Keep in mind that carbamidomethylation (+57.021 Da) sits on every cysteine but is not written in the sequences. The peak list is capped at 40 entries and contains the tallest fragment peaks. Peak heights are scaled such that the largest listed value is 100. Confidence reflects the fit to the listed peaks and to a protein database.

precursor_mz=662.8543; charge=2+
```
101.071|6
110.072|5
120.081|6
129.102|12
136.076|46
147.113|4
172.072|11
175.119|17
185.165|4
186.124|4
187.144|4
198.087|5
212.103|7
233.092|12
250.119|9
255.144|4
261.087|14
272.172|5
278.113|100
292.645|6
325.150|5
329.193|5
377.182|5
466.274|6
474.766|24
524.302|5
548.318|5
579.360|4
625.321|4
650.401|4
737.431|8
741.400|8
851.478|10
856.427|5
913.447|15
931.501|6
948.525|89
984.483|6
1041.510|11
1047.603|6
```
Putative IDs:
1. YNVPNSAIYKR, 0.99
Modified residues: none
Chemical formula: C60H93N17O17
Precursor error: +0.4 ppm
Share of listed intensity explained: 70%
Bonds covered: 8 of 10
Precursor neutral mass: 1323.694 Da
Peak labels: 175.119 is y1; 466.274 is y3; 579.360 is y4; 650.401 is y5; 737.431 is y6; 851.478 is y7; 948.525 is y8; 474.766 is y8^2; 1047.603 is y9; 524.302 is y9^2; 278.113 is b2; 377.182 is b3; 931.501 is y8-NH3; 261.087 is b2-NH3; 250.119 is a2; 212.103 is int. PN; 136.076 is Imm-Y

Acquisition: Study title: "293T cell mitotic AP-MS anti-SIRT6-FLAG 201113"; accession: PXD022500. Sample source (organism): Homo sapiens. Enzymatic digestion was performed using trypsin. MS2 spectra: HCD, acquired on Q Exactive HF.